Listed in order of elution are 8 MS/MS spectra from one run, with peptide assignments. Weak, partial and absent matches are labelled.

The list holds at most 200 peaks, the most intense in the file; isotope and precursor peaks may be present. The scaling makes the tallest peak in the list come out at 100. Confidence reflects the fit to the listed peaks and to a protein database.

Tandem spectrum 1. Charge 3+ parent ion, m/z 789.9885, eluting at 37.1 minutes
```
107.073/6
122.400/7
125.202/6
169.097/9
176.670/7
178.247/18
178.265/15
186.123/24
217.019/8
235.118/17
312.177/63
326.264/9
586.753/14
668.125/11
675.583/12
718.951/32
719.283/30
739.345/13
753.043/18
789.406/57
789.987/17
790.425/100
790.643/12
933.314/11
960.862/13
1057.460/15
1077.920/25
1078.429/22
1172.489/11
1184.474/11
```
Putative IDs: {"NVPHGC[+71.0371]EGSEDN[+0.9840]GQSDDKDHR": "highly likely, 90%"}
Measured neutral mass: 2366.944 Da
Fragment assignments:
* 186.12 = a2
* 235.12 = PH internal
* 312.18 = y2
* 586.75 = y10²⁺
* 718.95 = y19³⁺
* 719.28 = y19³⁺+i
* 789.99 = precursor³⁺
* 960.86 = y17²⁺
* 1057.46 = y9
* 1077.92 = y19²⁺
* 1078.43 = y19²⁺+i
* 1172.49 = y10
* 1184.47 = precursor²⁺

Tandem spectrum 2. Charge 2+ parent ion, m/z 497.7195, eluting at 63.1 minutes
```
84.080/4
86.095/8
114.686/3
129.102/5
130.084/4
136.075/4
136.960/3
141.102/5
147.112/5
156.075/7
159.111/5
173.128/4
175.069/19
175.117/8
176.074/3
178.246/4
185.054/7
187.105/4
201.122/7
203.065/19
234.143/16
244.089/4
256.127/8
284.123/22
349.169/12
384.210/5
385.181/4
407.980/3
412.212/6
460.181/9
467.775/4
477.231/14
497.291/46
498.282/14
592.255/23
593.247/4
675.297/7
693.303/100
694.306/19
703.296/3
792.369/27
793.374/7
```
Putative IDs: {"DSVTDQDSK": "almost certain, 99%"}
Formula: C38H63N11O20
Precursor mass error: -0.6 ppm
Measured neutral mass: 993.424 Da
Fragment assignments:
* 84.08 = immonium K-NH3
* 129.10 = y1-H2O
* 130.08 = y1-NH3
* 147.11 = y1
* 159.11 = SV-CO internal
* 173.13 = VT-CO internal
* 175.07 = a2
* 176.07 = a2+i
* 185.05 = b2-H2O
* 187.11 = SV internal
* 201.12 = VT internal
* 203.07 = b2
* 234.14 = y2
* 244.09 = DQ internal
* 284.12 = b3-H2O
* 349.17 = y3
* 477.23 = y4
* 592.26 = y5
* 675.30 = y6-H2O
* 693.30 = y6
* 694.31 = y6+i
* 792.37 = y7
* 793.37 = y7+i

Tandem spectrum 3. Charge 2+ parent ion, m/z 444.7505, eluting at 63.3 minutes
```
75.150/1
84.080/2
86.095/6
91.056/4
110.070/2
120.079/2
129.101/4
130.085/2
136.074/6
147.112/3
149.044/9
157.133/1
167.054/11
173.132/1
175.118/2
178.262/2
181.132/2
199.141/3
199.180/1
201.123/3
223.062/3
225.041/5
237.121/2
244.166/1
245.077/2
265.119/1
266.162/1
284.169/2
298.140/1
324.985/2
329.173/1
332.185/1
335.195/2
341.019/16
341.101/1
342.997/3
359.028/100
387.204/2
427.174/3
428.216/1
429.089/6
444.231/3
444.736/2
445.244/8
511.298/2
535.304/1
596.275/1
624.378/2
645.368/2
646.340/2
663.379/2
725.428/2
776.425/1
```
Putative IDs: {"YTINLHK": "about even, 40%", "YTINIHK": "about even, 40%"}
Measured neutral mass: 887.486 Da
Fragment assignments, taking the likeliest candidate:
* 84.08 = immonium K-NH3
* 86.10 = immonium L/I
* 110.07 = immonium H
* 129.10 = y1-H2O
* 130.09 = y1-NH3
* 136.07 = immonium Y
* 147.11 = y1
* 237.12 = a2
* 265.12 = b2
* 266.16 = y2-H2O
* 284.17 = y2
* 511.30 = y4
* 624.38 = y5
* 725.43 = y6

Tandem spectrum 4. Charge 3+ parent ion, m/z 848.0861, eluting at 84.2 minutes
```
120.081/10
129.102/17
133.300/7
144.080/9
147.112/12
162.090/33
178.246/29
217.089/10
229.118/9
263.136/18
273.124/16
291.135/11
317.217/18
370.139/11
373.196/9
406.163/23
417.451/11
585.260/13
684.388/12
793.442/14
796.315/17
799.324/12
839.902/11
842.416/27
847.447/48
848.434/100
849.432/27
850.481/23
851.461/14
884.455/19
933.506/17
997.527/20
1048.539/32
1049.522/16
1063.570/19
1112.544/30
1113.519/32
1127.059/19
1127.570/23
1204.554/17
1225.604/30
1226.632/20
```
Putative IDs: {"(ac)-FTDAGDKPTTQIIDM(ox)GPHEIGIK": "about even, 40%"}
Measured neutral mass: 2541.236 Da
Fragment assignments:
* 120.08 = immonium F
* 129.10 = y1-H2O
* 147.11 = y1
* 162.09 = a1
* 229.12 = ID internal
* 263.14 = a2
* 273.12 = b2-H2O
* 291.14 = b2
* 317.22 = y3
* 406.16 = b3
* 793.44 = y7
* 842.42 = precursor-NH3³⁺
* 850.48 = y8
* 997.53 = y9
* 1048.54 = y10-CH4SO
* 1112.54 = y10
* 1113.52 = b20²⁺
* 1204.55 = b11
* 1225.60 = y11

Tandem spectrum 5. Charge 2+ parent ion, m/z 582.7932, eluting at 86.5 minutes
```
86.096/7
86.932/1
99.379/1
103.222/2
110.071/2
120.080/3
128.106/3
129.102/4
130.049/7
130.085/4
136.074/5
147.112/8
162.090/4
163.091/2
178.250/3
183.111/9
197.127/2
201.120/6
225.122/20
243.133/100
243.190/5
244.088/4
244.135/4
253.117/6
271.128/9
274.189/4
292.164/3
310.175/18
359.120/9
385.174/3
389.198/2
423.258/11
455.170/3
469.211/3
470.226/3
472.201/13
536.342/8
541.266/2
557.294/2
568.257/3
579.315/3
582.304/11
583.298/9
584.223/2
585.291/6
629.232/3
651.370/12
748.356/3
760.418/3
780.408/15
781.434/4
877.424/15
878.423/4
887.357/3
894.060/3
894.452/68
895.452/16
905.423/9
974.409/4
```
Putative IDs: {"(ac)-DINEDILYK": "more likely than not, 80%"}
Measured neutral mass: 1163.572 Da
Fragment assignments:
* 86.10 = immonium L/I
* 129.10 = y1-H2O
* 130.05 = a1
* 130.09 = y1-NH3
* 136.07 = immonium Y
* 147.11 = y1
* 243.13 = a2
* 244.14 = a2+i
* 253.12 = b2-H2O
* 271.13 = b2
* 292.16 = y2-H2O
* 310.18 = y2
* 359.12 = NED internal
* 385.17 = b3
* 423.26 = y3
* 472.20 = INED internal
* 536.34 = y4
* 629.23 = b5
* 651.37 = y5
* 780.41 = y6
* 877.42 = y7-NH3
* 878.42 = y7-NH3+i
* 894.45 = y7
* 895.45 = y7+i

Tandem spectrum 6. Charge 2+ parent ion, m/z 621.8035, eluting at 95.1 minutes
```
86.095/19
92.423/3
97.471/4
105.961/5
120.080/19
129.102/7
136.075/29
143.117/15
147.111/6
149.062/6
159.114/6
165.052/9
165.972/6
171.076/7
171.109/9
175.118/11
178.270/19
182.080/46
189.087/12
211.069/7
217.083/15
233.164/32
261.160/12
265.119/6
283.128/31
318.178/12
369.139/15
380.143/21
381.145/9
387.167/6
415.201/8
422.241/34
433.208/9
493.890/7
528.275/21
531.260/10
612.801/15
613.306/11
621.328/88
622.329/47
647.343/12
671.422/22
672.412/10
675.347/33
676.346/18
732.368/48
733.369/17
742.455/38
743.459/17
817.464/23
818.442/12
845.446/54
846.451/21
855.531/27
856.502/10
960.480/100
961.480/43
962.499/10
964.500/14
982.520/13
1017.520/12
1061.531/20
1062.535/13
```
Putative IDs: {"REEIFGLDTY": "almost certain, 99%"}
Formula: C56H83N13O19
Precursor mass error: -0.3 ppm
Measured neutral mass: 1241.592 Da
Fragment assignments:
* 86.10 = immonium L/I
* 120.08 = immonium F
* 136.08 = immonium Y
* 182.08 = y1
* 189.09 = DT-CO internal
* 217.08 = DT internal
* 233.16 = IF-CO internal
* 261.16 = IF internal
* 265.12 = y2-H2O
* 283.13 = y2
* 318.18 = IFG internal
* 380.14 = y3-H2O
* 381.15 = y3-H2O+i
* 415.20 = b3
* 433.21 = FGLD internal
* 528.28 = b4
* 531.26 = b9²⁺
* 612.80 = precursor-H2O²⁺
* 613.31 = precursor-H2O²⁺+i
* 675.35 = b5
* 676.35 = b5+i
* 732.37 = b6
* 733.37 = b6+i
* 845.45 = b7
* 846.45 = b7+i
* 960.48 = b8
* 961.48 = b8+i
* 1061.53 = b9
* 1062.54 = b9+i

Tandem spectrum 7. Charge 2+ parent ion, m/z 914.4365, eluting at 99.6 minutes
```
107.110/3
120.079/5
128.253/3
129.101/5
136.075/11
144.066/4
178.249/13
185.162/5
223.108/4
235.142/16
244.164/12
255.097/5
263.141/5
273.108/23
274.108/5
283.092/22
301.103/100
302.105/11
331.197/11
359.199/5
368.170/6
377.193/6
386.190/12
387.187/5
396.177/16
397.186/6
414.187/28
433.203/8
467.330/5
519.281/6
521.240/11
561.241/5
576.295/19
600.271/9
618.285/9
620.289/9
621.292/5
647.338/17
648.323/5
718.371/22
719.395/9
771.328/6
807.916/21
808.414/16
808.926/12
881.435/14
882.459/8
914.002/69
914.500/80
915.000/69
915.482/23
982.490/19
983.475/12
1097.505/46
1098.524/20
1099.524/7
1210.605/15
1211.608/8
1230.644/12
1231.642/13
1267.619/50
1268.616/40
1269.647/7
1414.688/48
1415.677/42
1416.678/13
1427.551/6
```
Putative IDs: {"(ac)-EEIFGLDTYAAGSTSPK": "more likely than not, 65%"}
Measured neutral mass: 1826.858 Da
Fragment assignments:
* 120.08 = immonium F
* 129.10 = y1-H2O
* 136.08 = immonium Y
* 144.07 = a1
* 244.16 = y2
* 273.11 = a2
* 274.11 = a2+i
* 283.09 = b2-H2O
* 301.10 = b2
* 302.11 = b2+i
* 331.20 = y3
* 386.19 = a3
* 387.19 = GLDT internal
* 396.18 = b3-H2O
* 414.19 = b3
* 519.28 = y5
* 576.30 = y6
* 600.27 = b5-H2O
* 618.29 = b5
* 647.34 = y7
* 718.37 = y8
* 881.44 = y9
* 982.49 = y10
* 1097.51 = y11
* 1210.61 = y12
* 1211.61 = y12+i
* 1267.62 = y13
* 1268.62 = y13+i
* 1414.69 = y14

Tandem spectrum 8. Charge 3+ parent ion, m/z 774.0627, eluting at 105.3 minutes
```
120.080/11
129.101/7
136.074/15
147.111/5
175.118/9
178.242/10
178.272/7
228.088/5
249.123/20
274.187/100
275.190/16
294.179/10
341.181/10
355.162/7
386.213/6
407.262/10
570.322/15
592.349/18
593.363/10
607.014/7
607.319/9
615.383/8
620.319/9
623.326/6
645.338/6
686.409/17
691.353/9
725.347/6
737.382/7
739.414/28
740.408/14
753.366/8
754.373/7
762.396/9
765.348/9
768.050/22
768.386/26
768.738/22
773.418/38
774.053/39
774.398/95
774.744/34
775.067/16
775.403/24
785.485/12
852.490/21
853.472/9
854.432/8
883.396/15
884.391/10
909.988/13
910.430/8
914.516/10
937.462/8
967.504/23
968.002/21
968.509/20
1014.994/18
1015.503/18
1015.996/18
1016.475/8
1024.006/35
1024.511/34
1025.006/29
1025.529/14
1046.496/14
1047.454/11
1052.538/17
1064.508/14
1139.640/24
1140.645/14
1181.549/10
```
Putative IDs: {"ESGIDGALVVTTPQEVALLDVR and a calcium ion in place of two protons (+37.947 Da), position not fixed by the fragments": "about even, 40%"}
Measured neutral mass: 2319.166 Da
Fragment assignments:
* 175.12 = y1
* 274.19 = y2
* 275.19 = y2+i
* 355.16 = PQE internal
* 570.32 = y10²⁺
* 615.38 = y5
* 686.41 = y6
* 768.05 = precursor-H2O³⁺
* 768.39 = precursor-H2O³⁺+i
* 785.49 = y7
* 914.52 = y8
* 967.50 = y18²⁺
* 968.00 = y18²⁺+i
* 968.51 = y18²⁺+2i
* 1052.54 = y20²⁺
* 1139.64 = y10
* 1140.65 = y10+i
* 1181.55 = b12

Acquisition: Protease for the digest: trypsin. These are HCD spectra.